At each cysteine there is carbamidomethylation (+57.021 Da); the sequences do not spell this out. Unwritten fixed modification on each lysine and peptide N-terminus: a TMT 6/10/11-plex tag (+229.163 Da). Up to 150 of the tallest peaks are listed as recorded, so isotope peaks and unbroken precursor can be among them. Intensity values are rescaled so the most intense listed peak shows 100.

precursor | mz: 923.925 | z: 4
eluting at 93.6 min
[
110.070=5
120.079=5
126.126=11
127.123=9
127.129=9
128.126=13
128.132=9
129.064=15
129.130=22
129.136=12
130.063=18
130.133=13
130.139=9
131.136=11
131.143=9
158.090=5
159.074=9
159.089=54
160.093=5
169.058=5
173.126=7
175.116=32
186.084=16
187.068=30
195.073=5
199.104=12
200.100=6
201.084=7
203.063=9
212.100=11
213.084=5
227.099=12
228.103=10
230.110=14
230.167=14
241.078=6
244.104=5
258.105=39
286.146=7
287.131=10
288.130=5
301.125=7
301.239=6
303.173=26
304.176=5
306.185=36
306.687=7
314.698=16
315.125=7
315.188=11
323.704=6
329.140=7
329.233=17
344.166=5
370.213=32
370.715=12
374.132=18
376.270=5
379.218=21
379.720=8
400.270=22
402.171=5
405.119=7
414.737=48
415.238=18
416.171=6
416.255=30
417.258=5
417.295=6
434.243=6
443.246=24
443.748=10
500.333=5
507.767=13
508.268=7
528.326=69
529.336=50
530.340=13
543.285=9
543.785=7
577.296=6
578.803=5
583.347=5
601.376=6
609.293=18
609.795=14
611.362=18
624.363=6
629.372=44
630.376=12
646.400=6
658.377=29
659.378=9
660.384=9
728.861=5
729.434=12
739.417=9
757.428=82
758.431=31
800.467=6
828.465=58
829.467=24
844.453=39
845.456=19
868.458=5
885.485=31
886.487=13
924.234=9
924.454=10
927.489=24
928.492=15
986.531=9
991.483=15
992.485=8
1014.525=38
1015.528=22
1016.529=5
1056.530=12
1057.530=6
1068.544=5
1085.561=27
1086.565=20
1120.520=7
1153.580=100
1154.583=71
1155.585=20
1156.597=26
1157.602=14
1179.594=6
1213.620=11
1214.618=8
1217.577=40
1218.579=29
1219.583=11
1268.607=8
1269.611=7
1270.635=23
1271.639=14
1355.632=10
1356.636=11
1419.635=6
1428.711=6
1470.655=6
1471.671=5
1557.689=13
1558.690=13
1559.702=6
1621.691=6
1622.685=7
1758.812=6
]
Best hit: VAQTQAGEAAGGWTGQESLSDSDPEM(ox)WELLQR (99%)
Modified residues: oxidation on M26; Molecular formula: C154[13C]4H243N42[15N]O57S; Calculated monoisotopic mass: 3691.7263 Da; Intensity explained: 79%; Backbone bonds with an ion: 22 of 31; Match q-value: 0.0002; Source protein: Serine hydroxymethyltransferase, mitochondrial (Shmt2, Q9CZN7); Protein's organism: Mus musculus; Neutral mass: 3691.671 Da; Residues whose order the peaks leave open: W13-L19, S20-D21, S22-D23, E28-L29
Explained peaks: 175.116 [y1] | 303.173 [y2] | 416.255 [y3] | 658.377 [y5] | 844.453 [y6] | 991.483 [y7] | 1120.520 [y8] | 1217.577 [y9] | 609.293 [y9++] | 1419.635 [y11] | 1621.691 [y13] | 329.233 [b1] | 400.270 [b2] | 528.326 [b3] | 629.372 [b4] | 757.428 [b5] | 828.465 [b6] | 885.485 [b7] | 1014.525 [b8] | 1085.561 [b9] | 1156.597 [b10] | 1213.620 [b11] | 1270.635 [b12] | 158.090 [y1-NH3] | 286.146 [y2-NH3] | 927.489 [y7-CH4SO] | 1056.530 [y8-CH4SO] | 1153.580 [y9-CH4SO] | 577.296 [y9-CH4SO++] | 1268.607 [y10-CH4SO] | 1355.632 [y11-CH4SO] | 1470.655 [y12-CH4SO] | 1557.689 [y13-CH4SO] | 611.362 [b4-H2O] | 739.417 [b5-H2O] | 868.458 [b7-NH3] | 1068.544 [b9-NH3] | 301.239 [a1] | 500.333 [a3] | 601.376 [a4] | 729.434 [a5] | 800.467 [a6] | 986.531 [a8] | 129.064 [int AG] | 159.074 [int TG] | 169.058 [int GE-H2O] | 186.084 [int GQ] | 187.068 [int GE] | 199.104 [int PE-CO] | 200.100 [int AQ] | 201.084 [int EA] | 203.063 [int SD] | 212.100 [int QT-H2O] | 213.084 [int DP] | 227.099 [int PE] | 230.110 [int QT] | 244.104 [int GW] | 258.105 [int QE] | 287.131 [int TGQ] | 288.130 [int WT] | 301.125 [int GGW] | 315.125 [int GQE] | 329.140 [int AGEA] | 374.132 [int PEM(ox)] | 402.171 [int GGWT] | 405.119 [int SDSD] | 416.171 [int TGQE] | 159.089 [immonium W] | 230.167 [intact tag] | 126.126 [reporter ion] | 127.123 [reporter ion] | 127.129 [reporter ion] | 128.126 [reporter ion] | 128.132 [reporter ion] | 129.130 [reporter ion] | 129.136 [reporter ion] | 130.133 [reporter ion] | 130.139 [reporter ion] | 131.136 [reporter ion] | 131.143 [reporter ion] | 160.093 [immonium W M+1] | 304.176 [y2 M+1] | 417.258 [y3 M+1] | 609.795 [y9++ M+1] | 630.376 [b4 M+1] | 659.378 [y5 M+1] | 758.431 [b5 M+1] | 829.467 [b6 M+1] | 845.456 [y6 M+1] | 886.487 [b7 M+1] | 928.492 [y7-CH4SO M+1] | 992.485 [y7 M+1] | 1015.528 [b8 M+1] | 1016.529 [b8 M+2] | 1057.530 [y8-CH4SO M+1] | 1086.565 [b9 M+1] | 1154.583 [y9-CH4SO M+1] | 1155.585 [y9-CH4SO M+2] | 1157.602 [b10 M+1] | 1214.618 [b11 M+1] | 1218.579 [y9 M+1] | 1219.583 [y9 M+2] | 1269.611 [y10-CH4SO M+1] | 1271.639 [b12 M+1] | 1356.636 [y11-CH4SO M+1] | 1558.690 [y13-CH4SO M+1] | 1559.702 [y13-CH4SO M+2] | 1622.685 [y13 M+1]

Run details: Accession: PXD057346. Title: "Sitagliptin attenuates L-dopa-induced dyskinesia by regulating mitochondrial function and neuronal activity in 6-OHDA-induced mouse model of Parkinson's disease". The analysed material came from Mus musculus. Recorded for this sample: run type: fraction series; material: striatum; mixed conditions: vehicle + L-dopa and sitagliptin + L-dopa; fraction: fraction 09. Digestion of the proteins employed trypsin. Mass spectrometer Orbitrap Exploris 240, fragmentation HCD.